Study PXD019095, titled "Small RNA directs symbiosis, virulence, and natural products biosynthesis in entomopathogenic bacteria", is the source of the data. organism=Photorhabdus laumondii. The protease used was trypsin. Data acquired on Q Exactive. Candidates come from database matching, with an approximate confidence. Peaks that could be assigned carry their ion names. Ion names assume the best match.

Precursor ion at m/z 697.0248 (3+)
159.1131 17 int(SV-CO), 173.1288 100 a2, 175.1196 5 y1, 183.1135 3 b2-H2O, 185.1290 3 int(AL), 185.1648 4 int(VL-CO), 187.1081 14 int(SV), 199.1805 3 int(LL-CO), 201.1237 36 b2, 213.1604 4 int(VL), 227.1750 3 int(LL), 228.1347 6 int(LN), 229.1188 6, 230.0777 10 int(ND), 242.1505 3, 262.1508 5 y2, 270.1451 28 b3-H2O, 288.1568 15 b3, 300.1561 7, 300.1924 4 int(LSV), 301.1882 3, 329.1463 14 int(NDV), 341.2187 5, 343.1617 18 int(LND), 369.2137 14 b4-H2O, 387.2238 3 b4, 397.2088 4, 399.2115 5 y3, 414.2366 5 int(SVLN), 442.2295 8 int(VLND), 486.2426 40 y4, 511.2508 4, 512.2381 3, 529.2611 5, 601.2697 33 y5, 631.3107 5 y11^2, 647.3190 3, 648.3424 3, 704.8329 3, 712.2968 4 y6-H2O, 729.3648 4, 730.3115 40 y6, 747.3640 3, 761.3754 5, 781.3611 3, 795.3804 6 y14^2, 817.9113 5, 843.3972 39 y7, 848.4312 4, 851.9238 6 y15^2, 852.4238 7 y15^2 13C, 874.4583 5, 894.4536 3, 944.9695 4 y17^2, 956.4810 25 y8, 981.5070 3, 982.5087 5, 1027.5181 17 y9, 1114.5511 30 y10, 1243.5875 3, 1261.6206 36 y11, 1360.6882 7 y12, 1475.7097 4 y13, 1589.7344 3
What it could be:
#1 SLSVLNDVFSALLEN(deam)SHSR: 99%
Mods: deamidation on N15
Molecular formula: C90H145N25O32
Protein match: 3-dehydroquinate synthase (aroB, Q7NA56)
Organism: Photorhabdus laumondii
Order taken from the database: S1-L2